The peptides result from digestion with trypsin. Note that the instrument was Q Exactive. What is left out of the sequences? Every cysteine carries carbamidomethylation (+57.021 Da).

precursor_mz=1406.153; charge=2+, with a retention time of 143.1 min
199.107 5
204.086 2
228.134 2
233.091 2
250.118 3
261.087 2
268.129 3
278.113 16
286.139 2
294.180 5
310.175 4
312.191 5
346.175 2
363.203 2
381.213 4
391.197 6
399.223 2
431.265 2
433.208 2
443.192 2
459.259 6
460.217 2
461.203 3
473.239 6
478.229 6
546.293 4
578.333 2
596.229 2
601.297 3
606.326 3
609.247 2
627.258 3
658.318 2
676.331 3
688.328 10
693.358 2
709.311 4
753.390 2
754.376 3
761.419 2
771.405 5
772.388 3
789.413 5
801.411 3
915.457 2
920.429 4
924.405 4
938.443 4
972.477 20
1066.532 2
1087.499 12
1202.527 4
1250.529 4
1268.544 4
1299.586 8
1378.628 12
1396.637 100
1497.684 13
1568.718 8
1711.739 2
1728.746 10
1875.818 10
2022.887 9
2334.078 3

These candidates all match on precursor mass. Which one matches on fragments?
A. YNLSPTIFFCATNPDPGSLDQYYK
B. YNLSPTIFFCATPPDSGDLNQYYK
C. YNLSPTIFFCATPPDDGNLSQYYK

Best fit: C
Series b and y, matched ions: 15 for A, 18 for B and 22 for C.

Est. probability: 0.99
Explained peaks: PT internal = 199.107 | NL internal = 228.134 | a2 = 250.118 | b2-NH3 = 261.087 | SPT-H2O internal = 268.129 | b2 = 278.113 | SPT internal = 286.139 | PTI-H2O internal = 294.180 | y2 = 310.175 | PTI internal = 312.191 | a3 = 363.203 | b3 = 391.197 | LSPT internal = 399.223 | PTIF internal = 459.259 | b4-H2O = 460.217 | b4-NH3 = 461.203 | y3 = 473.239 | b4 = 478.229 | PPDDGN internal = 596.229 | y4 = 601.297 | PTIFF internal = 606.326 | b6-H2O = 658.318 | b6 = 676.331 | y5 = 688.328 | a7 = 761.419 | b7-H2O = 771.405 | b7-NH3 = 772.388 | b7 = 789.413 | y6 = 801.411 | y7 = 915.457 | y8 = 972.477 | b9-NH3 = 1066.532 | y9 = 1087.499 | y10 = 1202.527 | y11 = 1299.586 | y12-H2O = 1378.628 | y12 = 1396.637 | y13 = 1497.684 | y14 = 1568.718 | y15-NH3 = 1711.739 | y15 = 1728.746 | y16 = 1875.818 | y17 = 2022.887 | y20 = 2334.078